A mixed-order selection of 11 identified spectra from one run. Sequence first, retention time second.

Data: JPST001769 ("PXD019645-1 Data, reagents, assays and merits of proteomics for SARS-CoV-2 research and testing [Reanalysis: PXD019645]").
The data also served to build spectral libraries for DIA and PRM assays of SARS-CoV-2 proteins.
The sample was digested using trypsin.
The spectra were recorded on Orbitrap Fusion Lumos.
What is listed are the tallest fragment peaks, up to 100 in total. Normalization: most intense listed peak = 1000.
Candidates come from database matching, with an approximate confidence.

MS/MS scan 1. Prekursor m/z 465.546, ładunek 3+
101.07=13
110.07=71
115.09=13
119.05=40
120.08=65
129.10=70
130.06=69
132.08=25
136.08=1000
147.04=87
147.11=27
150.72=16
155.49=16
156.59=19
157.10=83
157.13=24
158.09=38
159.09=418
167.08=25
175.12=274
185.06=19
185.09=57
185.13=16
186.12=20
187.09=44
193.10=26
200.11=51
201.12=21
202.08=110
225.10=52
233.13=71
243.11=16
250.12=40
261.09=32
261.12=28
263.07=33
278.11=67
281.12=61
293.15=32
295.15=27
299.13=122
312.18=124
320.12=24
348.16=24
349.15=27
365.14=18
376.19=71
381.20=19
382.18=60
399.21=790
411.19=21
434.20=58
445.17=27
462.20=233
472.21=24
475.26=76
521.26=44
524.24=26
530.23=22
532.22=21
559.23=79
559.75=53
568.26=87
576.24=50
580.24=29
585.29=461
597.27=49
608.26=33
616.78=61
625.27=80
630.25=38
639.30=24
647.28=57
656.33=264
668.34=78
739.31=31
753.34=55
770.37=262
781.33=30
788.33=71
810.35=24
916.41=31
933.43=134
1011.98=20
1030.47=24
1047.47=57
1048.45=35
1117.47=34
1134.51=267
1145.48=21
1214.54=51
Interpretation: YPSNYNAWSHR
Conf.: high, 99%
Explained peaks:
imm. Y	136.08
y3	399.21
y4	585.29
imm. W	159.09
y1	175.12
y9	1134.51
y5	656.33
y6	770.37
b4	462.20
y7	933.43
y2	312.18
int PSN	299.13
int SN	202.08
y4-NH3	568.26
int PS-CO	157.10
b5	625.27
y9-NH3++	559.23
a2	233.13
imm. H	110.07
int NY	278.11
int PSN-H2O	281.12
y3-NH3	382.18
a4	434.20
int PS	185.09
y8	1047.47
int PSNYNA	647.28
y6-NH3	753.34
int SH	225.10
y3++	200.11
y10-NH3	1214.54
int PSNYN	576.24
a5	597.27
int NY-CO	250.12
y1-NH3	158.09
y9-NH3	1117.47
y4++	293.15
b6	739.31
y7-NH3	916.41
b2	261.12
y2-NH3	295.15
b4-NH3	445.17
int YNA	349.15
y8++	524.24
int PS-H2O	167.08
b7	810.35
y8-NH3	1030.47
b3	348.16
y5-NH3	639.30
y3-H2O	381.20
y2++	156.59
int SNY	365.14
b2-H2O	243.11
tR = 5.7 min

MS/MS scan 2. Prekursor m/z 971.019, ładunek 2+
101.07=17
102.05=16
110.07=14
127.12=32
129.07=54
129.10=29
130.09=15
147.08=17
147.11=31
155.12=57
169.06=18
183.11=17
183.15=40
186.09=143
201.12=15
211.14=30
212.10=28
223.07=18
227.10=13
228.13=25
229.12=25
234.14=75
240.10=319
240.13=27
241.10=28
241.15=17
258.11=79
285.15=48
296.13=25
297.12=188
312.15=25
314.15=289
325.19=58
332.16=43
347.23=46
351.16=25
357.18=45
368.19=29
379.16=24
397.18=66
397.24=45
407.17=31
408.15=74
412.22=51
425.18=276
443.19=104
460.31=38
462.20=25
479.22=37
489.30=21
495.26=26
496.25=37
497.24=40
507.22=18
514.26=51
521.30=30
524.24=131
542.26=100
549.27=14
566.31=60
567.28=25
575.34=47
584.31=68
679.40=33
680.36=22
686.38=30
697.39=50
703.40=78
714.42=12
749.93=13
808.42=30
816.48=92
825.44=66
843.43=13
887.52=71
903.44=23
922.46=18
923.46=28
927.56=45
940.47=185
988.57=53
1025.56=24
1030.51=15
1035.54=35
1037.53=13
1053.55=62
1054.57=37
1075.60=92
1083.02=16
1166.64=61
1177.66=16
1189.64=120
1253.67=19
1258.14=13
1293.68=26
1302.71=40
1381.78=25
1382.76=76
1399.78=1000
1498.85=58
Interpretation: EQGQVPLNSTALQDIISK
Conf.: high, 99%
Explained peaks:
y13	1399.78
b2-H2O	240.10
int QGQ	314.15
b4-H2O	425.18
b3-H2O	297.12
int QG	186.09
b5-H2O	524.24
y11	1189.64
b4	443.19
b5	542.26
y10	1075.60
y7	816.48
b2	258.11
y6	703.40
y13-NH3	1382.76
y2	234.14
y8	887.52
y14	1498.85
int QVP	325.19
y9	988.57
a5	514.26
int PLNS	412.22
int GQV	285.15
y5	575.34
y3	347.23
int LQD	357.18
int PL-CO	183.15
y4	460.31
y1	147.11
int PL	211.14
y1-H2O	129.10
int DI	229.12
int QV	228.13
imm. Q	101.07
int IS-H2O	183.11
a1	102.05
y1-NH3	130.09
int IS	201.12
y14++	749.93
tR = 13.5 min

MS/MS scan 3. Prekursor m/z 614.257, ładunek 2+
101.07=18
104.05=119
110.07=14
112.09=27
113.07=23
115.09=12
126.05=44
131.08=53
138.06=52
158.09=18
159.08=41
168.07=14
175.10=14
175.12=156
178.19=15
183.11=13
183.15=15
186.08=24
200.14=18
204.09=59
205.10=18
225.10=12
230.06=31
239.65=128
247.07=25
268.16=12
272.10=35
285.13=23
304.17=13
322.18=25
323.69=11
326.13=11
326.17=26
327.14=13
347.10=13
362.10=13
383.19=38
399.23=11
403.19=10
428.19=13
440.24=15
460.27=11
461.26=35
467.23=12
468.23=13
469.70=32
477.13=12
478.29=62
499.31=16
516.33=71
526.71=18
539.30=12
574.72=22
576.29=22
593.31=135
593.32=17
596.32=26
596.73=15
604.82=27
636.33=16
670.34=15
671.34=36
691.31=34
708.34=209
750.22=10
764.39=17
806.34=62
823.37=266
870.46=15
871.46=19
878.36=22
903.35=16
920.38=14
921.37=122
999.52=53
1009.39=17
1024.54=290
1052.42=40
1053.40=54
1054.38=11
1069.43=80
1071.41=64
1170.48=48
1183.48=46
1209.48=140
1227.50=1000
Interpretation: GTMDDDDFRR
Conf.: high, 99%
Explained peaks:
p	1227.50
y6	823.37
y5	708.34
y1	175.12
y4	593.31
y7-NH3	921.37
imm. M	104.05
y8	1069.43
y6-NH3	806.34
y3	478.29
b9	1053.40
a2	131.08
y9	1170.48
b2	159.08
y3-NH3	461.26
b3-H2O	272.10
y5-NH3	691.31
y7++	469.70
imm. R-NH3	112.09
y4-NH3	576.29
y1-NH3	158.09
y8-NH3++	526.71
y7-H2O	920.38
int MDD	362.10
int MDDD	477.13
y3-H2O	460.27
y6-H2O++	403.19
b7	750.22
tR = 4.6 min

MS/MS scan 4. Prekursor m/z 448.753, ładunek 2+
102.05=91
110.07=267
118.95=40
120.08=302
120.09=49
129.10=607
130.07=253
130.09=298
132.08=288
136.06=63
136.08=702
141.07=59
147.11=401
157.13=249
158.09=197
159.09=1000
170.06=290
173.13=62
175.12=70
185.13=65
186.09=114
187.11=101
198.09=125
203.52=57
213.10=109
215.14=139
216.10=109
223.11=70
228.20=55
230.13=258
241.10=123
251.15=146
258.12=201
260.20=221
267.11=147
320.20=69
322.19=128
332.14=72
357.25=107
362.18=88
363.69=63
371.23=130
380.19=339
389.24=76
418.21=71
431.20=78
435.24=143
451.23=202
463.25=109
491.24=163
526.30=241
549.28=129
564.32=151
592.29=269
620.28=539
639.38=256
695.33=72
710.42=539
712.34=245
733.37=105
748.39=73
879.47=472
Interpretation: WALHELK
Conf.: high, 99%
Explained peaks:
imm. W	159.09
y1-H2O	129.10
y6	710.42
y1	147.11
int LHE	380.19
y1-NH3	130.09
imm. H	110.07
a2	230.13
y5	639.38
y4	526.30
y2	260.20
int ALHE	451.23
b2	258.12
y3-H2O	371.23
int ALH	322.19
imm. E	102.05
int LHE-H2O	362.18
y3	389.24
y5++	320.20
tR = 6.7 min

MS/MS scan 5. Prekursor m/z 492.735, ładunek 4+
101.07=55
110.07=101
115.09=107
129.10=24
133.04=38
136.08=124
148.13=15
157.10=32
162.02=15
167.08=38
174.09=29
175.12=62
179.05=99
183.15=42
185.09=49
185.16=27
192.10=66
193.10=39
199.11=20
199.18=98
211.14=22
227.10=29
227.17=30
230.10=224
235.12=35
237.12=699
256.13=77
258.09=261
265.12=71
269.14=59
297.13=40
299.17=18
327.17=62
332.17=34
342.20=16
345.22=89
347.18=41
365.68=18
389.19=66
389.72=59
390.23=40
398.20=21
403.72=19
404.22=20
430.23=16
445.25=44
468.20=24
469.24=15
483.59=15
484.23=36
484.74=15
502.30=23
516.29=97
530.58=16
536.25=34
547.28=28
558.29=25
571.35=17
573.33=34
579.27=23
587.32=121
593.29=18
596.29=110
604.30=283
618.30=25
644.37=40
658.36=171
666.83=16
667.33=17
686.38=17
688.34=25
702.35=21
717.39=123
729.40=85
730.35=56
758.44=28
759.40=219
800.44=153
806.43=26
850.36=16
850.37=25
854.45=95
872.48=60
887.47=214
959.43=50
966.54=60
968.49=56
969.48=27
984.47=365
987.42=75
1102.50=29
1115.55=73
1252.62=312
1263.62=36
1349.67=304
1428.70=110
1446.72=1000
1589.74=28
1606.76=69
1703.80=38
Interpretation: TYPC[+57.0215]PPHFNHLGSDVAR
Conf.: high, 99%
Explained peaks:
y13	1446.72
a2	237.12
y11	1252.62
y12	1349.67
y6	604.30
int PC[+57.0215]	258.09
int PC[+57.0215]-CO	230.10
imm. Y	136.08
y7	717.39
y13-H2O	1428.70
imm. H	110.07
y8	854.45
y3	345.22
y10	1115.55
b2	265.12
y14	1606.76
y1	175.12
y9	968.49
y15	1703.80
imm. C(cam)	133.04
int PH	235.12
int PPH	332.17
y14+++	536.25
y14-NH3	1589.74
y5	547.28
y11-NH3++	618.30
y10++	558.29
int PPHFN	593.29
y12-NH3++ iso1	667.33
y12-NH3++	666.83
tR = 7.4 min

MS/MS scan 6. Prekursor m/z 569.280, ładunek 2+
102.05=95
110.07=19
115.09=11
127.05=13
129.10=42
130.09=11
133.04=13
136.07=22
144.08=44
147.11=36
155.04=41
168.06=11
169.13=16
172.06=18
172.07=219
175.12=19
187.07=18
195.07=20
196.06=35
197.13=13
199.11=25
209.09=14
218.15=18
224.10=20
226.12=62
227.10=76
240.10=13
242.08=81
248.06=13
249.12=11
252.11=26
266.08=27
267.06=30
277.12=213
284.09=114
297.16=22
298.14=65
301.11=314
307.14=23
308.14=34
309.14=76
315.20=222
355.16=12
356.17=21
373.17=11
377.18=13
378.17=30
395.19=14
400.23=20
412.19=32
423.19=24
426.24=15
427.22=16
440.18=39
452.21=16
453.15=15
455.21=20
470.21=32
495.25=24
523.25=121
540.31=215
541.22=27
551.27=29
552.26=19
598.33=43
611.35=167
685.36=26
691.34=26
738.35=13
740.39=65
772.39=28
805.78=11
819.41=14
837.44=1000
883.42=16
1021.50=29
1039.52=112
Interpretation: NGEPEAPQPAK
Conf.: high, 99%
Explained peaks:
y8	837.44
b3	301.11
y3	315.20
b2	172.07
y5	540.31
y6	611.35
int PEAPQ	523.25
b3-NH3	284.09
imm. E	102.05
int EP	227.10
int PEA	298.14
y7	740.39
int PQ	226.12
a2	144.08
y1-H2O	129.10
b2-NH3	155.04
y1	147.11
int EP-CO	199.11
int APQ	297.16
y2	218.15
int GE	187.07
y4-NH3	426.24
int PEAP	395.19
int EP-H2O	209.09
y1-NH3	130.09
tR = 3.6 min

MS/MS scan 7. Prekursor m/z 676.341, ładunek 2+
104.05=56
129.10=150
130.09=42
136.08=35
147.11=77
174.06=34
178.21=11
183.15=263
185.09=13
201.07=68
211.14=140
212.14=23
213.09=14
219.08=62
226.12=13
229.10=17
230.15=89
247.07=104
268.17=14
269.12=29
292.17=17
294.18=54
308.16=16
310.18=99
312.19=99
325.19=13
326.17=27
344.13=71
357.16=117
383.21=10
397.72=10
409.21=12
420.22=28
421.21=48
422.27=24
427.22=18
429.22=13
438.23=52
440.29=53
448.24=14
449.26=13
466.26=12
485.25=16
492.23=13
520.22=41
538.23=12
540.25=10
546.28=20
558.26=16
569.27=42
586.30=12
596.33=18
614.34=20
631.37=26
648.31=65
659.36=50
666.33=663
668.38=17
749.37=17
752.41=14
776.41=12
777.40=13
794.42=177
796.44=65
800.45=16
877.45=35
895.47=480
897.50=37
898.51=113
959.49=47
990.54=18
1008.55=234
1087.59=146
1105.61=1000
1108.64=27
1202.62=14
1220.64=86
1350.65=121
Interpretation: MDPLTKPMQYK
Conf.: high, 99%
Explained peaks:
y9	1105.61
y5	666.33
y7	895.47
int PL-CO	183.15
y8	1008.55
y6	794.42
y1-H2O	129.10
y9-H2O	1087.59
int PL	211.14
int PMQ	357.16
b2	247.07
int PLT	312.19
y2	310.18
int TK	230.15
y10	1220.64
y1	147.11
b3	344.13
a2	219.08
imm. M	104.05
int PLT-H2O	294.18
int PLTK	440.29
y3	438.23
y3-NH3	421.21
y1-NH3	130.09
y4	569.27
int PMQY	520.22
imm. Y	136.08
y7-H2O	877.45
y3-H2O	420.22
int DPL	326.17
int TK-H2O	212.14
int DPLT	427.22
y8-H2O	990.54
int PLTKPM	668.38
int PM	229.10
y2-H2O	292.17
b5	558.26
int KPMQ	485.25
y7++	448.24
int DP	213.09
y10-H2O	1202.62
int DP-CO	185.09
y6-NH3	777.40
y6++	397.72
b5-H2O	540.25
tR = 7.1 min

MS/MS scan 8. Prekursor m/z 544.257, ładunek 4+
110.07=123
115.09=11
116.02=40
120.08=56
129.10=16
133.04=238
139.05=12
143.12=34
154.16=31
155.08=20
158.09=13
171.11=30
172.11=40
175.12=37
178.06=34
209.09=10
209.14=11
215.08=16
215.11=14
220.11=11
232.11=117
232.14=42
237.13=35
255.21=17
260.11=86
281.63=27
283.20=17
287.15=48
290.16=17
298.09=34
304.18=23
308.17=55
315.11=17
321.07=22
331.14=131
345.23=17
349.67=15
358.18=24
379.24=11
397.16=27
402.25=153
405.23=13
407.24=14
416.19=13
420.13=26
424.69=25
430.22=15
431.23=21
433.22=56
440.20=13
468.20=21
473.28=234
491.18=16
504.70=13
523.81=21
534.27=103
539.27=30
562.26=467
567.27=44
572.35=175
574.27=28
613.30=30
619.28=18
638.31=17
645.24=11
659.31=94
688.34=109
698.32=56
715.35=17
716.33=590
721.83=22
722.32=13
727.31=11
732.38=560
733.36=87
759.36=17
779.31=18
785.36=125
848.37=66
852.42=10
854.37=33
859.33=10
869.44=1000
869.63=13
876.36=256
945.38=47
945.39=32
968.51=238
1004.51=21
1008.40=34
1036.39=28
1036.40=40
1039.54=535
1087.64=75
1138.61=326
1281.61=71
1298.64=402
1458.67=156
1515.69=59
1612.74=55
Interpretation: FREEPGC[+57.0215]C[+57.0215]VAVHC[+57.0215]VAGLGR
Conf.: high, 98%
Explained peaks:
y8	869.44
b6	716.33
y7	732.38
y10	1039.54
b4	562.26
y12	1298.64
y11	1138.61
b7	876.36
y9	968.51
imm. C(cam)	133.04
y5	473.28
y6	572.35
y13	1458.67
y4	402.25
int C[+57.0215]VA	331.14
imm. H	110.07
int C[+57.0215]V-CO	232.11
a6	688.34
a4	534.27
b5	659.31
int C[+57.0215]V	260.11
y12-NH3	1281.61
a7	848.37
y14	1515.69
b3	433.22
b6-H2O	698.32
imm. F	120.08
int AVH	308.17
y15	1612.74
b2-NH3	287.15
y2	232.14
b8	1036.40
y1	175.12
int VH	237.13
int VA-CO	143.12
int HC[+57.0215]	298.09
a8	1008.40
int VA	171.11
int VHC[+57.0215]	397.16
b4++	281.63
int C[+57.0215]C[+57.0215]V	420.13
y7-NH3++	358.18
b2	304.18
int C[+57.0215]C[+57.0215]	321.07
int AVHC[+57.0215]	468.20
int PG	155.08
int PGC[+57.0215]	315.11
y7-NH3	715.35
y3	345.23
int C[+57.0215]C[+57.0215]VA	491.18
b6-H2O++	349.67
int VAVH	407.24
y2-NH3	215.11
b3-NH3	416.19
y1-NH3	158.09
a3	405.23
int VH-CO	209.14
b7-NH3	859.33
tR = 7.6 min

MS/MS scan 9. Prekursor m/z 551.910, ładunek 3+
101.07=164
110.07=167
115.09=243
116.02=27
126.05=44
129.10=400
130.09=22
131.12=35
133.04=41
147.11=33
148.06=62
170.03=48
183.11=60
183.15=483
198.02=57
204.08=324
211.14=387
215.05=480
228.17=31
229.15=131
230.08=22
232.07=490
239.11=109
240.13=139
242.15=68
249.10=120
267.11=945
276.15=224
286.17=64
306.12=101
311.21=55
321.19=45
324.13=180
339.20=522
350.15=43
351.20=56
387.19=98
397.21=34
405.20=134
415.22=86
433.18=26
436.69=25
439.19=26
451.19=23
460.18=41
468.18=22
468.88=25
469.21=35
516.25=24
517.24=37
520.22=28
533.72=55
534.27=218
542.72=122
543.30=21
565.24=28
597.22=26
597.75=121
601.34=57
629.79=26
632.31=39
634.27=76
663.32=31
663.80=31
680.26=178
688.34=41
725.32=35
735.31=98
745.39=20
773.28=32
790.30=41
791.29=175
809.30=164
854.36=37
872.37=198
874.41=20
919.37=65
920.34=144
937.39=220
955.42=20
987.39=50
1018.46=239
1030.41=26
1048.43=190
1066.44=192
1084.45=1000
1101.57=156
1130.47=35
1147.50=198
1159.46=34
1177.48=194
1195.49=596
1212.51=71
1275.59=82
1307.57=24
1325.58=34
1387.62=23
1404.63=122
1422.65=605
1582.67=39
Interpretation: AC[+57.0215]PLQPDHTNDEKE
Conf.: high, 99%
Explained peaks:
y9	1084.45
y12	1422.65
y10-NH3	1195.49
int PLQ	339.20
b2	232.07
a2	204.08
y2	276.15
y7	872.37
y9-H2O	1066.44
int PDHTND	680.26
imm. H	110.07
imm. Q	101.07
y3	405.20
y12-H2O	1404.63
y9++	542.72
y10-H2O++	597.75
y3-H2O	387.19
y6	735.31
y5	634.27
y10	1212.51
y1	148.06
y9-H2O++	533.72
y8	987.39
int PLQPDH	688.34
imm. C(cam)	133.04
y13	1582.67
y7-H2O	854.36
y11	1325.58
y4	520.22
int PDHTN	565.24
y7++	436.69
y11-H2O	1307.57
int PDHT	451.19
int DHTN	468.18
tR = 3.7 min

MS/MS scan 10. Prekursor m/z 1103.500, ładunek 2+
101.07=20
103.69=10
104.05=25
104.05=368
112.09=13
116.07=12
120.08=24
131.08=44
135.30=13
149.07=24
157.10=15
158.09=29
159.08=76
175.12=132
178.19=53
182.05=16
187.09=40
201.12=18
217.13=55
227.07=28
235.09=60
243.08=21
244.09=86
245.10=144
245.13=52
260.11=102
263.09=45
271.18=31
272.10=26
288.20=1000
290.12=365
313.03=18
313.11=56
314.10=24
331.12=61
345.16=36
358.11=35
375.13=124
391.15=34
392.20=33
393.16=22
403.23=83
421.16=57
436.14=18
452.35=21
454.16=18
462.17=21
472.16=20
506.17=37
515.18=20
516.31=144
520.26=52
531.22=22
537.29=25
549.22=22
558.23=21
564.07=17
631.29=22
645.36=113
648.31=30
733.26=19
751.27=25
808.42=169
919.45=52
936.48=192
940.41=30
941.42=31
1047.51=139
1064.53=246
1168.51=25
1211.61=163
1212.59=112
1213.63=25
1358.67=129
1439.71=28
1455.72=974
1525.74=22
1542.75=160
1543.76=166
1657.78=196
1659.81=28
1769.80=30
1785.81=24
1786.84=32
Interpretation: SAMMQDSPFFQQYELDLR
Conf.: high, 99%
Explained peaks:
y2	288.20
y11	1455.72
imm. M	104.05
b3	290.12
y8	1064.53
y13	1657.78
y7	936.48
y6	808.42
y12 iso1	1543.76
y9	1211.61
y12	1542.75
y4	516.31
y8-NH3	1047.51
y1	175.12
y10	1358.67
int MQD	375.13
y5	645.36
int MQ	260.11
int QD	244.09
y3	403.23
b2	159.08
int QDS	331.12
int MM-CO	235.09
b4	421.16
int QDS-H2O	313.11
int PF-CO	217.13
int PF	245.13
int PFFQ	520.26
y7-NH3	919.45
int MM	263.09
a2	131.08
int MMQD	506.17
int MMQ	391.15
int PFF	392.20
y2-NH3	271.18
y1-NH3	158.09
b3-H2O	272.10
b7	751.27
imm. F	120.08
a4	393.16
y12-NH3	1525.74
b5	549.22
int MQDS	462.17
imm. Q	101.07
b7-H2O	733.26
imm. R-NH3	112.09
tR = 15.1 min

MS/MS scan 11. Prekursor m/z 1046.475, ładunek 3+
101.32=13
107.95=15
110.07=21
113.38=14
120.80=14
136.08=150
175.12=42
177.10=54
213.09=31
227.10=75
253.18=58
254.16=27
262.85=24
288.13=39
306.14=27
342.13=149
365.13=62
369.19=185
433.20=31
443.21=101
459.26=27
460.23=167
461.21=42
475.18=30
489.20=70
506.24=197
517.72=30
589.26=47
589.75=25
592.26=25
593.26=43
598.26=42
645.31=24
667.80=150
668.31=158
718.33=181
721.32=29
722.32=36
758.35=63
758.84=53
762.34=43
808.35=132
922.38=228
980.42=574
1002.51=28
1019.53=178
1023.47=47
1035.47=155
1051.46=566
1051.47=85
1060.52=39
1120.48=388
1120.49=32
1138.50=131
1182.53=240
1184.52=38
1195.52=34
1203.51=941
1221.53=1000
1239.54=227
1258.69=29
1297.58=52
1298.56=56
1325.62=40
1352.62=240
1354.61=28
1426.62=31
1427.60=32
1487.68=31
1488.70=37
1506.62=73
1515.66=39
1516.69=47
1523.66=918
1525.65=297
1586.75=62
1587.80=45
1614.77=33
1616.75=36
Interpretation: RPDHPDFDASTLYVPEDFLNSC[+57.0215]TPGMR
Conf.: high, 99%
Explained peaks:
b11-H2O	1221.53
y13	1523.66
b8	980.42
b9	1051.46
b10-H2O	1120.48
b12	1352.62
y10	1182.53
y8	922.38
b11	1239.54
b4	506.24
b3	369.19
b6	718.33
y4	460.23
b12-NH3++	668.31
y9	1035.47
imm. Y	136.08
b12-H2O++	667.80
int PED	342.13
y7	808.35
b10	1138.50
y4-NH3	443.21
int PE	227.10
y13-NH3	1506.62
int PEDF	489.20
b13++	758.35
a14	1586.75
y11	1297.58
y13++	762.34
y1	175.12
b13	1515.66
a13 iso1	1488.70
b14	1614.77
a13	1487.68
int PD	213.09
b7++	433.20
y12	1426.62
b9-NH3++	517.72
int PDFD	475.18
y6	721.32
b2	254.16
imm. H	110.07
tR = 13.7 min